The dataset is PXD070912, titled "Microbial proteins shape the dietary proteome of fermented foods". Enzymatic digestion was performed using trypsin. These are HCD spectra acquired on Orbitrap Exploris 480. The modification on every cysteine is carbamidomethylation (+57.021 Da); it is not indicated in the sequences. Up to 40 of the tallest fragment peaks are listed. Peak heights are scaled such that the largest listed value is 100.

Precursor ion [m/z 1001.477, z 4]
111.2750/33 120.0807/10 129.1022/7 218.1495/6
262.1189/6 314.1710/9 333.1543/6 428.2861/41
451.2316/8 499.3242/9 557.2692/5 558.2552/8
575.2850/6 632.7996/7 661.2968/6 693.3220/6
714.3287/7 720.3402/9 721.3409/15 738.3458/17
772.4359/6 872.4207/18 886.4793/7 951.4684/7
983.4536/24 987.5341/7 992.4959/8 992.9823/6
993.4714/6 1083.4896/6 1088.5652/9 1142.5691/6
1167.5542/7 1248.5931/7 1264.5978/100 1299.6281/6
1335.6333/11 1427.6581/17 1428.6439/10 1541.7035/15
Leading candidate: DAPMFVVGVN[Ammonia-loss]EHEYKP[Oxidation]ELDIISNASCTTNCLAPLAK
Assignment confidence: 10%
Next best: DAPM[Oxidation]FVVGVNEHEYKPELDIISN[Ammonia-loss]ASCTTNCLAPLAK, 10%; DAPM[Oxidation]FVVGVN[Ammonia-loss]EHEYKPELDIISNASCTTNCLAPLAK, 10%; DAPMFVVGVN[Ammonia-loss]EH[Oxidation]EYKPELDIISNASCTTNCLAPLAK, 5%; anything else, 65%
Too few site-determining ions to place the modification firmly.
Precursor neutral mass: 4001.879 Da
Ion assignments (best match):
120.08  immonium F
129.10  y1-H2O
218.15  y2
428.29  y4
499.32  y5
661.30  b6
772.44  y7
886.48  y8
987.53  y9
1088.57  y10
1248.59  y11
1335.63  y12